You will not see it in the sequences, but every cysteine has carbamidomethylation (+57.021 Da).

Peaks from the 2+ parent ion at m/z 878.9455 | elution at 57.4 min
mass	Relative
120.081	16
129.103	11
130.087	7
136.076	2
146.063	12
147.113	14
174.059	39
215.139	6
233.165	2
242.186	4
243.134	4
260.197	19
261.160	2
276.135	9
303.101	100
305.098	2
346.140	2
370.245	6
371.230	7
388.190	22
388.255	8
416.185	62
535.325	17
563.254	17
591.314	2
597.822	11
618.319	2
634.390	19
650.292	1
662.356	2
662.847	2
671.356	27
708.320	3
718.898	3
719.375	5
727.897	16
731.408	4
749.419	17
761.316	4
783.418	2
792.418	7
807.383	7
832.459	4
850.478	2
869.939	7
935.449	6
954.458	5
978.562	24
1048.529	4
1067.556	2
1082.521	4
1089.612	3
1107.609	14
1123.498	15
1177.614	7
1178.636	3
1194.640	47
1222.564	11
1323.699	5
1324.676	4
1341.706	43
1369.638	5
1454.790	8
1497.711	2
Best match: [Acetyl]-MEIFSETKDVFQLK
Probability: 99%
Not ruled out: none in contention
Formula: C80H125N17O25S | Precursor mass error: +0.6 ppm | Matched intensity: 92% | Taxon: Homo sapiens | Measured neutral mass: 1755.876 Da | Order not fixed by the main ion series: T7-K8
Peaks accounted for:
  120.081 immonium F
  129.103 y1-H2O+
  130.087 y1-NH3+
  146.063 a1+
  147.113 y1+
  174.059 b1+
  215.139 internal-EI-CO
  233.165 internal-IF-CO
  242.186 y2-H2O+
  243.134 internal-EI
  260.197 y2+
  261.160 internal-IF
  276.135 internal-FQ
  303.101 b2+
  370.245 y3-H2O+
  371.230 y3-NH3+
  388.190 a3+
  388.255 y3+
  416.185 b3+
  535.325 y4+
  563.254 b4+
  597.822 y10++
  634.390 y5+
  650.292 b5+
  662.356 y11-H2O++
  662.847 y11-NH3++
  671.356 y11++
  718.898 y12-H2O++
  727.897 y12++
  731.408 y6-H2O+
  749.419 y6+
  761.316 b6-H2O+
  783.418 y13-H2O++
  792.418 y13++
  869.939 precursor-H2O++
  978.562 y8+
  1107.609 y9+
  1123.498 b9+
  1177.614 y10-NH3+
  1194.640 y10+
  1222.564 b10+
  1323.699 y11-H2O+
  1324.676 y11-NH3+
  1341.706 y11+
  1369.638 b11+
  1454.790 y12+

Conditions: Species: Homo sapiens. How were the ions fragmented? By HCD.